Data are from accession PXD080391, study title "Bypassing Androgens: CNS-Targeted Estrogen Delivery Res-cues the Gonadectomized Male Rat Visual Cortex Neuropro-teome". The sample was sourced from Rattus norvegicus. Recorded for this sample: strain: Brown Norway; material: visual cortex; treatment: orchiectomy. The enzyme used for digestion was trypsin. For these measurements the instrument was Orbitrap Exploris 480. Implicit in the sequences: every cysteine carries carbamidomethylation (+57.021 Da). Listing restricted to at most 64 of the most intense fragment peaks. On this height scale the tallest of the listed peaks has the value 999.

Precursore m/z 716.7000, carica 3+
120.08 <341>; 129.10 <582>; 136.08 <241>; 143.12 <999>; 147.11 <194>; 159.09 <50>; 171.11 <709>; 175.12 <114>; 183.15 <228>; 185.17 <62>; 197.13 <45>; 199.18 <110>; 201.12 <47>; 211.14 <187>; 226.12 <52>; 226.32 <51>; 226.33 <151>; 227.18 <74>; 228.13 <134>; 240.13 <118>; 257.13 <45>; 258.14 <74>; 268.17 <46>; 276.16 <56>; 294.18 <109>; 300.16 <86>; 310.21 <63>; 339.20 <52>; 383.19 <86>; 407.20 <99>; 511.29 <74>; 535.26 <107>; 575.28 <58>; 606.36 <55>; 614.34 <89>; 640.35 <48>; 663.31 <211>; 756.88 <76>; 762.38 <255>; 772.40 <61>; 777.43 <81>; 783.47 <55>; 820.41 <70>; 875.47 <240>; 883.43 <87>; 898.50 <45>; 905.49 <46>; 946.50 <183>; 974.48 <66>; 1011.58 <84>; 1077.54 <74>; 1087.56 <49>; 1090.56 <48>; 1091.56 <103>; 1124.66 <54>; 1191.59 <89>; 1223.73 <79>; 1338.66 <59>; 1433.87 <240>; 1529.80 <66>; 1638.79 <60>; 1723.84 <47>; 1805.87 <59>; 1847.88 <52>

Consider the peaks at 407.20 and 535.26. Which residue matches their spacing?
Here the gap is 128.06, a match for glutamine (Q) with its residue mass of 128.06.

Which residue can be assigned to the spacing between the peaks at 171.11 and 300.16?
The gap equals 129.05 and corresponds to glutamate (E), which has a residue mass of 129.04.

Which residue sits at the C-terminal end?
K = lysine.

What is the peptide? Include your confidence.
#1 AVEPLGDKFNMALVQQMEK [0.99]

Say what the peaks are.
143.12 [a2] | 171.11 [b2] | 129.10 [y1-H2O] | 120.08 [immonium F] | 762.38 [y6] | 875.47 [y7] | 183.15 [PL-CO internal] | 663.31 [y5] | 147.11 [y1] | 211.14 [PL internal] | 946.50 [y8] | 228.13 [VQ internal] | 535.26 [y4] | 407.20 [y3] | 1191.59 [y10] | 300.16 [b3] | 383.19 [PLGD internal] | 258.14 [y2-H2O] | 511.29 [PLGDK internal] | 1077.54 [y9] | 1638.79 [y14] | 1338.66 [y11] | 276.16 [y2] | 268.17 [PLG internal] | 257.13 [QQ internal]

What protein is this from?
Apolipoprotein A-IV (Apoa4, P02651), residues 306 to 324.

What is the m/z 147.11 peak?
You are looking at y1 at m/z 147.11, which corresponds to the last residue (K), charge 1+.

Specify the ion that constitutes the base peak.
The signal at m/z 143.12 corresponds to a2, namely the first 2 residues (AV), charge 1+, minus CO.